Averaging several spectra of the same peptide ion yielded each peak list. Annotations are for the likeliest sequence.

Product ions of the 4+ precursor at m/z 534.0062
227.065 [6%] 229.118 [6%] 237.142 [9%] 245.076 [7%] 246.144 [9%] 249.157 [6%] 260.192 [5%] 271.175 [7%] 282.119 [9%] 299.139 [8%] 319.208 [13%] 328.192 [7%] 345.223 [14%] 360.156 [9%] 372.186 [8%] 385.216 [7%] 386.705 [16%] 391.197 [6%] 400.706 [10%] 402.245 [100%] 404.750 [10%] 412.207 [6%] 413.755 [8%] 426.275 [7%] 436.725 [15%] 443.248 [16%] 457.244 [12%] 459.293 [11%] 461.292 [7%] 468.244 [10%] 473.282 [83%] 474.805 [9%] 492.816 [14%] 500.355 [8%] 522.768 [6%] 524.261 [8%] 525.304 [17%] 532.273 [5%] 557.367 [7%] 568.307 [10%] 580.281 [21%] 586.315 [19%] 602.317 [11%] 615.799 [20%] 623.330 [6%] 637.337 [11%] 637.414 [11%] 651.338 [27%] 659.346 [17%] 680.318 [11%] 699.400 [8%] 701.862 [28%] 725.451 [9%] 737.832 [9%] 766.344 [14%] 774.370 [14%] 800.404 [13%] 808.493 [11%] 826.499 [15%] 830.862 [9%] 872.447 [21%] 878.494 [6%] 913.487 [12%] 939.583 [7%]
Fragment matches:
ion	m/z
y3	345.22
y4	402.25
y5	473.28
y5 2+	237.14
y7	659.35
y8	774.37
b3	282.12
b5	524.26
b6	637.34
b7	800.40
b7 2+	400.71
b8	913.49
b8 2+	457.24
b9 2+	522.77
b10 2+	580.28
b11 2+	615.80
b12 2+	680.32
b13 2+	737.83
b14 2+	766.34
b15 2+	830.86
y2-NH3	271.18
y4-NH3	385.22
internal ED-H2O	227.07
internal ED	245.08
internal IMD	360.16
internal NLY	391.20
Match: SGHKNLYIMDAEDGEAGGIR
Assignment confidence: 99%
Other possibilities: none
Mods: none
Elemental formula: C89H141N27O32S
Calculated monoisotopic mass: 2131.9957 Da
Matched intensity: 51%
Order not shown by the fragments: S1-H3, K4-N5, G18-R20

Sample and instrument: Organism(s): Zea mays. Fragmentation by CID.